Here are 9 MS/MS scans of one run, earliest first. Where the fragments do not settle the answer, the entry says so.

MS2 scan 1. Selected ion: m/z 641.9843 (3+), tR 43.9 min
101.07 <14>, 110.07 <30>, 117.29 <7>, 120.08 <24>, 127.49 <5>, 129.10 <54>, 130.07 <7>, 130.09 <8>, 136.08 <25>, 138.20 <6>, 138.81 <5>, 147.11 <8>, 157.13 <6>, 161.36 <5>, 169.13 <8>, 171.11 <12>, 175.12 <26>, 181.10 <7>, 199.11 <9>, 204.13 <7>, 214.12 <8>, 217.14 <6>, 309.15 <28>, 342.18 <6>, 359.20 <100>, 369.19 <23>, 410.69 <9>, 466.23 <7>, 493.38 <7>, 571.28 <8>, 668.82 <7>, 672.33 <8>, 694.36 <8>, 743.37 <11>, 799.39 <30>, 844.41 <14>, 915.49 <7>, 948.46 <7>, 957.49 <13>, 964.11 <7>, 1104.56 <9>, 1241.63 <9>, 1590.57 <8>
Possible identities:
1. PTQPC(+57.02)VHFLTATPDPSR - 0.99
Labelled peaks: y1 at 175.12; y3 at 359.20; y5 at 571.28; y6 at 672.33; y7 at 743.37; y8 at 844.41; y9 at 957.49; y10 at 1104.56; y11 at 1241.63; y14^2 at 799.39; b2 at 199.11; b7^2 at 410.69; y3-NH3 at 342.18; b2-H2O at 181.10; b3-H2O at 309.15; b12-NH3^2 at 668.82; a2 at 171.11; immonium Q at 101.07; immonium H at 110.07; immonium F at 120.08

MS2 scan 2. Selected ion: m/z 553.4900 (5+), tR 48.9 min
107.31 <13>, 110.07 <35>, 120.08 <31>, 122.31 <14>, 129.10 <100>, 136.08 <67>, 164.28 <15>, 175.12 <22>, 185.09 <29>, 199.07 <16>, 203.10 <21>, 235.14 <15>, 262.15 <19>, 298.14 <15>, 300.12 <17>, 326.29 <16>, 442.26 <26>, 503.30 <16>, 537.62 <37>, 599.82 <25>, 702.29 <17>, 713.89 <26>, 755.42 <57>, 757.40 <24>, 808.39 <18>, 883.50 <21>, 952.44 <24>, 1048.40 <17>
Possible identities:
1. TEEIHENVISPSDLSDIKGSVLHSR with an M+1 precursor - 0.90
Labelled peaks: y1 at 175.12; y2 at 262.15; y7 at 755.42; y8 at 883.50; y8^2 at 442.26; y11^2 at 599.82; y13^2 at 713.89; y14^2 at 757.40; y15^3 at 537.62; b8 at 952.44; a2 at 203.10; int SP at 185.09; int PSD at 300.12; immonium H at 110.07

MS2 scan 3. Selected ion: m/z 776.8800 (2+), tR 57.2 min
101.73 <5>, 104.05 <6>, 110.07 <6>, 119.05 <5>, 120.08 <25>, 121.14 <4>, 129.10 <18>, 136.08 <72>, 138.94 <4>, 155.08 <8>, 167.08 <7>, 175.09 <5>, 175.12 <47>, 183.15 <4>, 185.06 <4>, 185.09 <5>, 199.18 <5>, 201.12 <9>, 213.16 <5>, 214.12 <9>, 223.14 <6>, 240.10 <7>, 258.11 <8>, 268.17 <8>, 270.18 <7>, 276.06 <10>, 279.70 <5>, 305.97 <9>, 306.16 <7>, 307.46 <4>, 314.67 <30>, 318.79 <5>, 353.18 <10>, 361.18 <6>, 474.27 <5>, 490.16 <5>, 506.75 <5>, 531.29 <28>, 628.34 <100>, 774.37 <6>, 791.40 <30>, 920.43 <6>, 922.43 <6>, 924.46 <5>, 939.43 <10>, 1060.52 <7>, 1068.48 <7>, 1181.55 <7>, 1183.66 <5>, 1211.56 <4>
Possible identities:
1. EQLLEGDFTVNMR with an M+1 precursor - 0.99
Labelled peaks: y1 at 175.12; y2 at 306.16; y8 at 939.43; y9 at 1068.48; y10 at 1181.55; b2 at 258.11; b2-H2O at 240.10; b3-H2O at 353.18; immonium M at 104.05; immonium F at 120.08

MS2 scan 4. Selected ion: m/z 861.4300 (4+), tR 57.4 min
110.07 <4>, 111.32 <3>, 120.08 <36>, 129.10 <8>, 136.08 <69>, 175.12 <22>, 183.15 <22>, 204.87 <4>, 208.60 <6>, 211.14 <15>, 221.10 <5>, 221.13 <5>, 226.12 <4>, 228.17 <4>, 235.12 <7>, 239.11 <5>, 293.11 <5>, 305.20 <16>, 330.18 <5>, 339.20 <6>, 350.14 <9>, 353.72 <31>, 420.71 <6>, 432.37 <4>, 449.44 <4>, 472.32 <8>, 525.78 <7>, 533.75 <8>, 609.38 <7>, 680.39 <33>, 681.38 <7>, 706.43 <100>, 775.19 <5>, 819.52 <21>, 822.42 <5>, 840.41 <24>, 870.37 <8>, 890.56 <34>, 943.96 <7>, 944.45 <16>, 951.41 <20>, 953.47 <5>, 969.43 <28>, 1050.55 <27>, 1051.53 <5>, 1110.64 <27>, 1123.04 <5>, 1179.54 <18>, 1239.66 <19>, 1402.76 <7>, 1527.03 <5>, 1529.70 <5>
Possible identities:
1. EKPQIIC(+57.02)YPGTGHYIEPPYFPLC(+57.02)PASLHR with an M+2 precursor - 0.50
2. EKPQ(+0.98)IIC(+57.02)YPGTGHYIEPPYFPLC(+57.02)PASLHR with an M+1 precursor - 0.10
The 1 Da shift has two readings: isotope or deamidation.
Labelled peaks for the first candidate: y1 at 175.12; y6 at 680.39; y7 at 840.41; y7^2 at 420.71; y9 at 1050.55; y9^2 at 525.78; b16^2 at 943.96; b24^3 at 953.47; y7-H2O at 822.42; int PQI at 339.20; immonium H at 110.07; immonium F at 120.08; immonium Y at 136.08

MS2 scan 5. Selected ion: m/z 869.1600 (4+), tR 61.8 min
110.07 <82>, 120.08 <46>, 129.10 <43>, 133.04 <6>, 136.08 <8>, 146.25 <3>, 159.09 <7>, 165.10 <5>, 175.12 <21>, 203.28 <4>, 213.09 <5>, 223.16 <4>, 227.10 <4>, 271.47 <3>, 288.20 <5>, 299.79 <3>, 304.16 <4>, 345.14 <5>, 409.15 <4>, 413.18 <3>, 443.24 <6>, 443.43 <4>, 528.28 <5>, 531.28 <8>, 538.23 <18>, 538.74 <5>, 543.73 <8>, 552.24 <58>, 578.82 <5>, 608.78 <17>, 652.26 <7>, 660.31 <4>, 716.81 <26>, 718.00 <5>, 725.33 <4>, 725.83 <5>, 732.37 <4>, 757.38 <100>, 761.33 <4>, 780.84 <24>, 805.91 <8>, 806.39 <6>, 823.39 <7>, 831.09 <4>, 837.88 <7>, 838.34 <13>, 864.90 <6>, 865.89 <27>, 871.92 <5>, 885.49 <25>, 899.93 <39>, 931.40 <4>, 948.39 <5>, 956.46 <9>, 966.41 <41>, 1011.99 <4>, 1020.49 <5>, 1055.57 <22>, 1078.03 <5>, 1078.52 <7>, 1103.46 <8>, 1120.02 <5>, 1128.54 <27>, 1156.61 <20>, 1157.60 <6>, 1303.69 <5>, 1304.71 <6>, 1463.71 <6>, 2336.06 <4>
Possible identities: unassigned

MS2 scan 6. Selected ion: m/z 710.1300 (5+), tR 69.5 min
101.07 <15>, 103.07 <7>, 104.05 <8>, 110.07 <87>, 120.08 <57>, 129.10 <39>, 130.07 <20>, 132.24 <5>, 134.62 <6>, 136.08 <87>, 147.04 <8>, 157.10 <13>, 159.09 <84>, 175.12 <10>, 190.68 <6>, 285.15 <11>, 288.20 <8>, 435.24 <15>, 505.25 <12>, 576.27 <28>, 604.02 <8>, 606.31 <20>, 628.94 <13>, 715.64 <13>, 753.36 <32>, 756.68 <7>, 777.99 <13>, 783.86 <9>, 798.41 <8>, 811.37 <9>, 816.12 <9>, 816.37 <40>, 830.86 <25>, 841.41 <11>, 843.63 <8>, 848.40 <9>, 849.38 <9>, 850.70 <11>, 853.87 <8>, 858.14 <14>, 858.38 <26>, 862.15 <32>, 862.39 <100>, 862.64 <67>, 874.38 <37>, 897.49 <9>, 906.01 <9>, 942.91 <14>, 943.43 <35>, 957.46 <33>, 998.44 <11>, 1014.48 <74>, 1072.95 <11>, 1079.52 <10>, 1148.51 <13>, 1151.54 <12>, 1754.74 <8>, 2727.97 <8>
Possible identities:
1. VGQELDRVVAFWMEHSHDQEHGGFFTC(+57.02)LGR with an M+2 precursor - 0.99
Labelled peaks: y1 at 175.12; y4 at 505.25; y5 at 606.31; y6 at 753.36; y8 at 957.46; y9 at 1014.48; y10 at 1151.54; y10^2 at 576.27; y14^2 at 830.86; y15^2 at 874.38; y16^2 at 942.91; y16^3 at 628.94; y18^2 at 1072.95; y18^3 at 715.64; b2 at 157.10; b3 at 285.15; b7 at 798.41; b8 at 897.49; a2 at 129.10; immonium Q at 101.07; immonium M at 104.05; immonium H at 110.07; immonium F at 120.08; immonium W at 159.09

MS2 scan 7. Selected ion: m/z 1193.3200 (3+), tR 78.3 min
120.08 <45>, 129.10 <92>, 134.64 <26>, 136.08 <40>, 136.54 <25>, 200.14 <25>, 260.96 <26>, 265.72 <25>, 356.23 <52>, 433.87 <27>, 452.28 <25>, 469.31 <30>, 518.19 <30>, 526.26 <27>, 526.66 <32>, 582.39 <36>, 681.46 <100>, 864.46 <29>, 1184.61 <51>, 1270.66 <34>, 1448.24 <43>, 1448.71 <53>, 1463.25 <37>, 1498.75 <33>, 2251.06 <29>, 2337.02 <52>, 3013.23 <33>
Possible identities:
1. KNILLVPIAFTSDHIETLYELDIEYSQVLAK with an M+2 precursor - 0.60
Labelled peaks: y25^2 at 1448.24; b3 at 356.23; b4 at 469.31; b5 at 582.39; b6 at 681.46; y1-H2O at 129.10; y2-H2O at 200.14; b4-NH3 at 452.28; immonium F at 120.08; immonium Y at 136.08

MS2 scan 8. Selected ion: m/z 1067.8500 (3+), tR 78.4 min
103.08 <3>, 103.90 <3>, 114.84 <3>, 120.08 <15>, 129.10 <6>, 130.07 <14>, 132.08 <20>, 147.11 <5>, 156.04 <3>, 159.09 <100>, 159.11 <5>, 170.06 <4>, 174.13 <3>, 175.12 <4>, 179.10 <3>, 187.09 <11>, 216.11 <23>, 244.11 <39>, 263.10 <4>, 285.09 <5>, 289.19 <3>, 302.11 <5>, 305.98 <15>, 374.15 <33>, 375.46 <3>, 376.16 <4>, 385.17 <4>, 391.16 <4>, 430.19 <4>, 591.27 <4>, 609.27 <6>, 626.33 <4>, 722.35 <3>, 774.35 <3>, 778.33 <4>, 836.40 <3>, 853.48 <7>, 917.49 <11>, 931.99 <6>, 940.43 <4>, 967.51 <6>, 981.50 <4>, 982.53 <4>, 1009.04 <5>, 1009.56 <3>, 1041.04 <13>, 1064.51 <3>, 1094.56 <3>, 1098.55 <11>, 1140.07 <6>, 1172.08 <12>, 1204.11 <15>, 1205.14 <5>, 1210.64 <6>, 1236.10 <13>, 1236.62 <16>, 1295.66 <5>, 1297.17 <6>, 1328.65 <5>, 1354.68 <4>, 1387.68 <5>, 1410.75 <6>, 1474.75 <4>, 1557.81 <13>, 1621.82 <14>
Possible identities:
1. GWWDGQGAFDFAQIFSLTQQPVRM(+15.99)EAAK with an M+1 precursor - 0.98
Labelled peaks: y1 at 147.11; y3 at 289.19; y8 at 917.49; y13 at 1474.75; y14 at 1621.82; y16^2 at 931.99; y17^2 at 967.51; y18^2 at 1041.04; y19^2 at 1098.55; y20^2 at 1172.08; y22^2 at 1236.10; y24^2 at 1328.65; b2 at 244.11; b3 at 430.19; y1-H2O at 129.10; y8-CH4SO at 853.48; y11-CH4SO at 1210.64; y18-CH4SO^2 at 1009.04; a2 at 216.11; int FD at 263.10; int WD at 302.11; int GAFD at 391.16; immonium F at 120.08; immonium W at 159.09

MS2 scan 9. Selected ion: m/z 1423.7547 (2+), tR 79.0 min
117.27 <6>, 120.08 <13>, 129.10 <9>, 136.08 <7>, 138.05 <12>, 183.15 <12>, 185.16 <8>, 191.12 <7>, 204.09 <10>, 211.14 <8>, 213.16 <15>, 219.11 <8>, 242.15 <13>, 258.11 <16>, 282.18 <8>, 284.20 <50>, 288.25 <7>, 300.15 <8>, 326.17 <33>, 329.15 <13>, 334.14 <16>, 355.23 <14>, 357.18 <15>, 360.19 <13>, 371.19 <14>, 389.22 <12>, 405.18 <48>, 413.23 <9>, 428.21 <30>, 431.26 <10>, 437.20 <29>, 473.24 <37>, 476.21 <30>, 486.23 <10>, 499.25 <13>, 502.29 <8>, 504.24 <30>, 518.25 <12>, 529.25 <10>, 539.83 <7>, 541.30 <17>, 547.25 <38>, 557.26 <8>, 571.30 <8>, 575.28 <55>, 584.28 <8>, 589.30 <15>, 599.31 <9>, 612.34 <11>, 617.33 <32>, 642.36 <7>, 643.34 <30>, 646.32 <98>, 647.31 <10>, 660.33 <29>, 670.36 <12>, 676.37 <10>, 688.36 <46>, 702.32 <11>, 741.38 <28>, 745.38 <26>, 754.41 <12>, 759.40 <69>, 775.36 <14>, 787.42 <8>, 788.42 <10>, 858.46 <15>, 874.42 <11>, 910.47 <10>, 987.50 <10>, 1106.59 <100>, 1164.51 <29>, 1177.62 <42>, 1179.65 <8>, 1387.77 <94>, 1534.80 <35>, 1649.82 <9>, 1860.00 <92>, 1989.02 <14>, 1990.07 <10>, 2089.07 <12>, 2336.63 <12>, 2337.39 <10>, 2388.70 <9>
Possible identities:
1. IVAFADAAVEPIDFPIAPVYAAS(+27.99)MVLK - 0.80
Labelled peaks: y6 at 676.37; y8 at 910.47; y10 at 1106.59; y11 at 1177.62; y13 at 1387.77; y14 at 1534.80; y17 at 1860.00; y18 at 1989.02; b2 at 213.16; b3 at 284.20; b4 at 431.26; b6 at 617.33; b7 at 688.36; b8 at 759.40; b9 at 858.46; b10 at 987.50; y1-H2O at 129.10; b6-H2O at 599.31; b7-H2O at 670.36; b8-H2O at 741.38; b12-H2O at 1179.65; a2 at 185.16; int PI-CO at 183.15; int AF-CO at 191.12; int PI at 211.14; int AF at 219.11; int AAV at 242.15; int ADA at 258.11; int PIA at 282.18; int AVE at 300.15; int VEP at 326.17; int ADAA at 329.15; int FAD at 334.14; int DAAV at 357.18; int PVY at 360.19; int AAVE at 371.19; int VAFA at 389.22; int AFAD at 405.18; int PIDF at 473.24; immonium F at 120.08; immonium Y at 136.08

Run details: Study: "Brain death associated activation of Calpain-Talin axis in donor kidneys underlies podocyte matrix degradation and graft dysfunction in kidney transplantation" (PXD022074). Biological source: Homo sapiens. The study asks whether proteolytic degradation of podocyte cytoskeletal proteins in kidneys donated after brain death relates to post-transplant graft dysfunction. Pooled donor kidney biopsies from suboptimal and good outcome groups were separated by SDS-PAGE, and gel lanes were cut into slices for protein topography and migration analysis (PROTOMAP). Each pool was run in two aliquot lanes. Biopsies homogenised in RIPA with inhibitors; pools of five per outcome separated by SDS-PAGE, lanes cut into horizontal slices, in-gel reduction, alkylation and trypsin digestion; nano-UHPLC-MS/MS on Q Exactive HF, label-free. Sample details: run type: fraction series; material: kidney cortex biopsy, pooled; fraction: gel slice 15. For digestion, trypsin was used. Instrument of acquisition: Q Exactive HF.